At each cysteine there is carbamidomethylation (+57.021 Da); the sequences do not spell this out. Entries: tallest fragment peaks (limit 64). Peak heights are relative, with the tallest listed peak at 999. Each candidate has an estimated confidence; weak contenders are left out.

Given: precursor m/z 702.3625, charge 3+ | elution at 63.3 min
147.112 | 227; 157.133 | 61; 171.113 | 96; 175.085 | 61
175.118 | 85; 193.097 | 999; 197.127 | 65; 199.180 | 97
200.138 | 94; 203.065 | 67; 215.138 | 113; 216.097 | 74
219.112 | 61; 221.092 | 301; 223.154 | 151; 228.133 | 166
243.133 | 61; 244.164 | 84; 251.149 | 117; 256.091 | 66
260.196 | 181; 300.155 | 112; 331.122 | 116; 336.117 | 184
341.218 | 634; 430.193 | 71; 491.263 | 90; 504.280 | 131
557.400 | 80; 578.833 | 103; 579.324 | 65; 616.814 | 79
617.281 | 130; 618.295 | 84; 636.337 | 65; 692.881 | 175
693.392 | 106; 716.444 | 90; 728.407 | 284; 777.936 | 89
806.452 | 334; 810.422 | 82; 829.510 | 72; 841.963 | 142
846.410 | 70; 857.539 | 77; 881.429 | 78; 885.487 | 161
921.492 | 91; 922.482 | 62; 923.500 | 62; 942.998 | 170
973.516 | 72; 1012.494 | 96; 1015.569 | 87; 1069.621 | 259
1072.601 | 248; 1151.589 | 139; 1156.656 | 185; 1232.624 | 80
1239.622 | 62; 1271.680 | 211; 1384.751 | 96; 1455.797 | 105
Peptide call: GYDSAGVALDSPDGKDIAIIK
Confidence: high
Modified residues: none
Calculated monoisotopic mass: 2104.0688 Da
Explained intensity: 55%
Cleavages seen: 14 of 20
Protein's organism: Nasonia vitripennis
Residues whose order the peaks leave open: G1-Y2, P12-D13, G14-D16, I17-I19
Ion assignments:
147.112  y1
193.097  a2
203.065  internal DS
216.097  internal SAG
221.092  b2
228.133  internal AGV
260.196  y2
300.155  internal ALD
331.122  internal DSAG
336.117  b3
557.400  y5
578.833  y11++
636.337  y12++
692.881  y13++
728.407  y14++
777.936  y15++
806.452  y16++
841.963  y17++
857.539  y8
885.487  y18++
942.998  y19++
1069.621  y10
1156.656  y11
1271.680  y12
1384.751  y13
1455.797  y14
Apparently also in the isolation window: GLCGGEIVIYPPK/2 at m/z 701.88, with b2 171.113, y2 244.164, y3 341.218, y4 504.280, y7 829.510, y10 1072.601, y11 1232.624

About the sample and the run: Source species: Nasonia vitripennis. Digestion of the proteins employed trypsin. MS used: Q Exactive HF.